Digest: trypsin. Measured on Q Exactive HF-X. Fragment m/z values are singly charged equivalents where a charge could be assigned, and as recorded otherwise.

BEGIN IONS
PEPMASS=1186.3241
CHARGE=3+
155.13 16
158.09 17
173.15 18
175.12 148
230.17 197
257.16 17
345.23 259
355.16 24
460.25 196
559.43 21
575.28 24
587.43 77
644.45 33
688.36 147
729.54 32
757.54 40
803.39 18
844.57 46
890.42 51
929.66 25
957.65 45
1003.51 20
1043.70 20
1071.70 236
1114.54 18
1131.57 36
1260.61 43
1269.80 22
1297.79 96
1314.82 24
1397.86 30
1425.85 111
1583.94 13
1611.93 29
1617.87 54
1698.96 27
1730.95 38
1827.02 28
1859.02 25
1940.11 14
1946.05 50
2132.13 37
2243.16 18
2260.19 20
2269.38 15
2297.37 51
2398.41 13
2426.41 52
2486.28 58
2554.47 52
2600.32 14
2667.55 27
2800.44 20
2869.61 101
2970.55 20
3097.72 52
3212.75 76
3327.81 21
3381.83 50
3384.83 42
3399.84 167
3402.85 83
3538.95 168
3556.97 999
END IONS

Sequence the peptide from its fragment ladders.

Precursor m/z 1186.3241 at 3+ works out to 3555.950 Da neutral mass.

y ladder, read from the C-terminal end, beginning with water plus a proton (19.018):
y1 175.12: +156.10 = R
y3 345.23: +170.11 = possibly A + V, or G + L/I (order not shown)
y4 460.25: +115.02 = D
y5 575.28: +115.03 = D
y6 688.36: +113.08 = L/I
y7 803.39: +115.03 = D
y8 890.42: +87.03 = S
y9 1003.51: +113.09 = L/I
y10 1131.57: +128.06 = Q
y11 1260.61: +129.04 = E
y12 1617.87: +357.26 = K(+229.16)
y13 1730.95: +113.08 = L/I
y14 1859.02: +128.07 = Q
y15 1946.05: +87.03 = S
y16 2132.13: +186.08 = W
y17 2260.19: +128.06 = Q
y19 2486.28: +226.09 = possibly E + P (order not shown)
y20 2600.32: +114.04 = N
y22 2800.44: +200.12 = possibly L/I + S, or T + V (order not shown)
y24 2970.55: +170.11 = possibly A + V, or G + L/I (order not shown)
From the end of the y ladder to the whole peptide (MH+): 586.41 = K(+229.16) with the terminal +229.16

b ladder from the N-terminus, baseline proton = 1.007:
b1 587.43: +586.42 = K(+229.16) with the terminal +229.16
b2 644.45: +57.02 = G
b3 757.54: +113.09 = L/I
b4 844.57: +87.03 = S
b5 957.65: +113.08 = L/I
b6 1071.70: +114.05 = N
b8 1297.79: +226.09 = possibly E + P (order not shown)
b9 1425.85: +128.06 = Q
b10 1611.93: +186.08 = W
b11 1698.96: +87.03 = S
b12 1827.02: +128.06 = Q
b13 1940.11: +113.09 = L/I
b14 2297.37: +357.26 = K(+229.16)
b15 2426.41: +129.04 = E
b16 2554.47: +128.06 = Q
b17 2667.55: +113.08 = L/I
b19 2869.61: +202.06 = possibly A + M, or D + S (order not shown)
b21 3097.72: +228.11 = possibly D + L/I, or E + V, or M + P (order not shown)
b22 3212.75: +115.03 = D
MH+ minus water minus the last b ion: 326.20 = a stretch that the mass alone does not identify

Combined: [TMT6plex]-K[TMT6plex]GLSLN(226.09 Da)QWSQLK[TMT6plex]EQLSDLDD(170.11 Da)R. These steps give only the mass of each gap. Each L may be isoleucine.

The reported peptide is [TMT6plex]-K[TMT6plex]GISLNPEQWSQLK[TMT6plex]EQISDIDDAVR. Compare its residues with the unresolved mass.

226.09 = PE (calculated 226.095)
170.11 = AV (calculated 170.106)
Whole peptide: calculated 3555.951 Da, measured 3555.950.

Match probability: 99%
Fragment ions:
158.09,y1-NH3
175.12,y1
230.17,cleaved tag
257.16,y2-NH3
345.23,y3
355.16,int. PEQ
460.25,y4
559.43,a1
575.28,y5
587.43,b1
644.45,b2
688.36,y6
729.54,a3
757.54,b3
803.39,y7
844.57,b4
890.42,y8
929.66,a5
957.65,b5
1003.51,y9
1043.70,a6
1071.70,b6
1114.54,y10-NH3
1131.57,y10
1260.61,y11
1269.80,a8
1297.79,b8
1397.86,a9
1425.85,b9
1583.94,a10
1611.93,b10
1617.87,y12
1698.96,b11
1730.95,y13
1827.02,b12
1859.02,y14
1940.11,b13
1946.05,y15
2132.13,y16
2243.16,y17-NH3
2260.19,y17
2269.38,a14
2297.37,b14
2398.41,a15
2426.41,b15
2486.28,y19
2554.47,b16
2600.32,y20
2667.55,b17
2800.44,y22
2869.61,b19
2970.55,y24
3097.72,b21
3212.75,b22
3556.97,prec